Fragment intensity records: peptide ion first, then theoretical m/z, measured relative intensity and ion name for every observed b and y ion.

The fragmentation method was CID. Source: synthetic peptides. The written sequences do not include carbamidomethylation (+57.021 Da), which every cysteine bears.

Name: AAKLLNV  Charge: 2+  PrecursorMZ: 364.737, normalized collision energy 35
118.0863 | 200 (y1)
143.0815 | 280 (b2)
232.1292 | 639 (y2)
271.1765 | 70 (b3)
306.1974 | 260 (b6^2)
329.2183 | 20 (y6^2)
345.2133 | 90 (y3)
384.2605 | 100 (b4)
458.2973 | 120 (y4)
497.3446 | 989 (b5)
586.3923 | 999 (y5)
611.3875 | 849 (b6)
657.4294 | 80 (y6)

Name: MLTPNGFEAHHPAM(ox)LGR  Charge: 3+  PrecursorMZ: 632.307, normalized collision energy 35
245.1318 | 40 (b2)
346.1795 | 70 (b3)
399.2080 | 20 (y7^2)
503.2560 | 30 (y9^2)
614.2966 | 50 (b6)
618.2849 | 30 (b11^2)
660.3497 | 60 (y6)
669.8222 | 50 (y12^2)
726.8437 | 50 (y13^2)
775.3701 | 999 (y14^2)
797.4087 | 20 (y7)
825.8939 | 569 (y15^2)
882.4359 | 80 (y16^2)
890.4077 | 10 (b8)

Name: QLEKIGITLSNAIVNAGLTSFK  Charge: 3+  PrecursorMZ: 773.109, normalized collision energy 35
241.6341 | 22 (y4^2)
242.1499 | 11 (b2)
294.1812 | 44 (y2)
298.1761 | 22 (y5^2)
326.6869 | 33 (y6^2)
335.2001 | 11 (b6^2)
362.2054 | 22 (y7^2)
371.1925 | 66 (b3)
381.2133 | 241 (y3)
391.7422 | 22 (b7^2)
419.2269 | 22 (y8^2)
442.2660 | 55 (b8^2)
468.7611 | 44 (y9^2)
482.2609 | 263 (y4)
498.8080 | 77 (b9^2)
499.2875 | 66 (b4)
525.3031 | 66 (y10^2)
542.3240 | 88 (b10^2)
560.8217 | 44 (y11^2)
595.3450 | 176 (y5)
599.3455 | 110 (b11^2)
612.3715 | 77 (b5)
617.8431 | 121 (y12^2)
634.8641 | 472 (b12^2)
652.3665 | 494 (y6)
661.3591 | 143 (y13^2)
669.3930 | 165 (b6)
691.4061 | 560 (b13^2)
717.9012 | 165 (y14^2)
723.4036 | 307 (y7)
740.9403 | 615 (b14^2)
782.4771 | 121 (b7)
797.9618 | 241 (b15^2)
824.9670 | 230 (y16^2)
833.4803 | 406 (b16^2)
837.4465 | 670 (y8)
853.4778 | 154 (y17^2)
861.9911 | 132 (b17^2)
883.5247 | 110 (b8)
910.0198 | 252 (y18^2)
918.5331 | 494 (b18^2)
936.5149 | 999 (y9)
969.0569 | 680 (b19^2)
974.0673 | 88 (y19^2)
996.6088 | 176 (b9)
1012.5729 | 220 (b20^2)
1038.5886 | 154 (y20^2)
1049.5990 | 516 (y10)
1083.6409 | 66 (b10)
1086.1072 | 230 (b21^2)
1095.1306 | 77 (y21^2)
1120.6361 | 121 (y11)
1197.6837 | 33 (b11)
1234.6790 | 66 (y12)
1268.7208 | 55 (b12)
1321.7111 | 55 (y13)
1381.8049 | 22 (b13)
1434.7952 | 11 (y14)

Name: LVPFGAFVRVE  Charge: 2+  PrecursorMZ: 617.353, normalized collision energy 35
403.2299 | 20 (y3)
502.2984 | 20 (y4)
511.2769 | 999 (y9^2)
543.8266 | 80 (b10^2)
560.8111 | 10 (y10^2)
585.3395 | 20 (b6)
649.3668 | 20 (y5)
777.4254 | 20 (y7)
831.4763 | 10 (b8)
987.5775 | 10 (b9)
1021.5466 | 60 (y9)

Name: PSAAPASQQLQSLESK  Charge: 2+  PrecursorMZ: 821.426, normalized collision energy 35
234.1448 | 10 (y2)
256.1292 | 60 (b3)
327.1663 | 150 (b4)
363.1874 | 30 (y3)
424.2191 | 10 (b5)
476.2715 | 30 (y4)
495.2562 | 50 (b6)
563.3035 | 120 (y5)
582.2882 | 20 (b7)
658.3463 | 390 (y12^2)
691.3621 | 100 (y6)
693.8648 | 130 (y13^2)
710.3468 | 30 (b8)
729.3834 | 20 (y14^2)
772.8994 | 20 (y15^2)
804.4462 | 90 (y7)
838.4053 | 20 (b9)
932.5048 | 90 (y8)
951.4894 | 50 (b10)
1060.5634 | 70 (y9)
1079.5480 | 70 (b11)
1147.5953 | 140 (y10)
1166.5801 | 30 (b12)
1218.6324 | 50 (y11)
1279.6641 | 40 (b13)
1315.6852 | 999 (y12)
1386.7223 | 70 (y13)
1408.7067 | 70 (b14)
1457.7594 | 20 (y14)
1495.7388 | 10 (b15)

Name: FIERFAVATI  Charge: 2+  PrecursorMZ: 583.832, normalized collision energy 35
233.1496 | 340 (y2)
261.1598 | 60 (b2)
304.1867 | 230 (y3)
382.7081 | 140 (b6^2)
389.2345 | 10 (y7^2)
390.2024 | 20 (b3)
403.2551 | 120 (y4)
432.2423 | 50 (b7^2)
453.7558 | 110 (y8^2)
467.7609 | 100 (b8^2)
474.2922 | 80 (y5)
510.2979 | 430 (y9^2)
518.2847 | 849 (b9^2)
546.3035 | 140 (b4)
621.3607 | 60 (y6)
693.3719 | 90 (b5)
764.4090 | 370 (b6)
777.4617 | 40 (y7)
863.4774 | 999 (b7)
906.5043 | 130 (y8)
934.5145 | 689 (b8)
1019.5884 | 10 (y9)
1035.5621 | 100 (b9)

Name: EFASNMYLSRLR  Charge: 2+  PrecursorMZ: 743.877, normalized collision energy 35
277.1183 | 30 (b2)
288.2030 | 50 (y2)
404.2454 | 40 (y6^2)
435.1874 | 10 (b4)
444.3041 | 40 (y3)
469.7657 | 70 (y7^2)
526.7871 | 50 (y8^2)
531.3362 | 80 (y4)
549.2303 | 30 (b5)
570.3032 | 130 (y9^2)
600.2793 | 30 (b10^2)
605.8217 | 110 (y10^2)
644.4202 | 90 (y5)
656.8214 | 50 (b11^2)
679.3559 | 999 (y11^2)
680.2708 | 330 (b6)
807.4835 | 60 (y6)
843.3342 | 30 (b7)
938.5240 | 50 (y7)
956.4182 | 40 (b8)
1043.4503 | 20 (b9)
1052.5670 | 40 (y8)
1139.5990 | 20 (y9)
1199.5514 | 80 (b10)
1312.6354 | 250 (b11)

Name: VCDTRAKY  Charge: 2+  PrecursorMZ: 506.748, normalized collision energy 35
182.0812 | 999 (y1)
260.1064 | 156 (b2)
269.1608 | 505 (y4^2)
310.1761 | 36 (y2)
319.6847 | 12 (y5^2)
352.1632 | 48 (b6^2)
375.1333 | 84 (b3)
377.1981 | 289 (y6^2)
381.2133 | 60 (y3)
416.2107 | 457 (b7^2)
457.2134 | 445 (y7^2)
476.1810 | 96 (b4)
537.3143 | 72 (y4)
632.2820 | 60 (b5)
638.3621 | 156 (y5)
703.3192 | 96 (b6)
753.3890 | 518 (y6)
831.4141 | 217 (b7)
913.4196 | 108 (y7)

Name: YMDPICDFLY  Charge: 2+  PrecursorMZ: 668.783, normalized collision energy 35
295.1111 | 130 (b2)
410.1380 | 120 (b3)
442.2336 | 140 (y3)
507.1908 | 20 (b4)
557.2606 | 170 (y4)
620.2748 | 400 (b5)
717.2913 | 370 (y5)
780.3055 | 280 (b6)
830.3753 | 10 (y6)
895.3325 | 80 (b7)
927.4280 | 140 (y7)
1042.4550 | 290 (y8)
1155.4850 | 999 (b9)

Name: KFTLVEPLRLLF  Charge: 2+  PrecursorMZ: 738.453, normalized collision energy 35
276.1707 | 100 (b2)
279.1703 | 10 (y2)
359.7103 | 20 (b6^2)
377.2183 | 50 (b3)
444.2711 | 20 (y7^2)
490.3024 | 100 (b4)
542.8293 | 120 (b9^2)
548.3555 | 80 (y4)
589.3708 | 340 (b5)
599.3713 | 200 (b10^2)
600.8712 | 20 (y10^2)
655.9134 | 999 (b11^2)
661.4396 | 40 (y5)
674.4054 | 50 (y11^2)
718.4134 | 280 (b6)
758.4923 | 999 (y6)
815.4662 | 20 (b7)
887.5349 | 939 (y7)
928.5502 | 60 (b8)
986.6033 | 669 (y8)
1084.6514 | 60 (b9)
1099.6874 | 260 (y9)
1197.7354 | 40 (b10)
1200.7351 | 539 (y10)
1310.8195 | 20 (b11)
1347.8035 | 350 (y11)